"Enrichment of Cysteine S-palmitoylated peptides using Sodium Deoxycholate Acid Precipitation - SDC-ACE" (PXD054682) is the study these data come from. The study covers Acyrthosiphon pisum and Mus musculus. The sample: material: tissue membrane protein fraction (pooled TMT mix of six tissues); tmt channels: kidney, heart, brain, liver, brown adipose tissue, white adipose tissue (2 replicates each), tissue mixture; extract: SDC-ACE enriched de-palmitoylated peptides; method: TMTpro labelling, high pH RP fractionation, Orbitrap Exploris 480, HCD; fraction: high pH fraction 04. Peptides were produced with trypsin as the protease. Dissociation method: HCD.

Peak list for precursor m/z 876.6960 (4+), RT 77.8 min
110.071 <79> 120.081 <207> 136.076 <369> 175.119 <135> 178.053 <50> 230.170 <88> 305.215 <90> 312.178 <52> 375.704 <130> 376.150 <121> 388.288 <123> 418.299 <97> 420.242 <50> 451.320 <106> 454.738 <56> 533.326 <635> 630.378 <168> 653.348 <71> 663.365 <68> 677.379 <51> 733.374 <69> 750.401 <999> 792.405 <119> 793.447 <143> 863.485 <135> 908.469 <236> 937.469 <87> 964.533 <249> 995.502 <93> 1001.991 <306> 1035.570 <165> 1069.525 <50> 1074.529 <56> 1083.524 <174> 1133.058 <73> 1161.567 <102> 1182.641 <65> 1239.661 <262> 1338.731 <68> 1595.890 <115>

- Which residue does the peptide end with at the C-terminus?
  Arginine (R).

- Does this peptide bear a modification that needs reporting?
  Yes, report a TMTpro tag on the N-terminus and a TMTpro tag on K11.

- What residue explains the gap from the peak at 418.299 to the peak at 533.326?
  Gap: 115.027 | Match: aspartate (D) | Residue mass: 115.027

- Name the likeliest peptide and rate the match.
  (tmtpro)-LDPYDSSEDDK(tmtpro)EYVGFATLPNQVHR 99%

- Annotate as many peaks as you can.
  175.119,y1
312.178,y2
653.348,y5
750.401,y6
375.704,y6 2+
863.485,y7
964.533,y8
1035.570,y9
1182.641,y10
1239.661,y11
1338.731,y12
418.299,b1
533.326,b2
630.378,b3
793.447,b4
908.469,b5
995.502,b6
937.469,b11 2+
1001.991,b12 2+
1083.524,b13 2+
1133.058,b14 2+
1161.567,b15 2+
733.374,y6-NH3
376.150,internal DPY
663.365,internal DDK(tmtpro)
677.379,internal DK(tmtpro)E
792.405,internal EDDK(tmtpro)
110.071,immonium H
120.081,immonium F
136.076,immonium Y
305.215,whole tag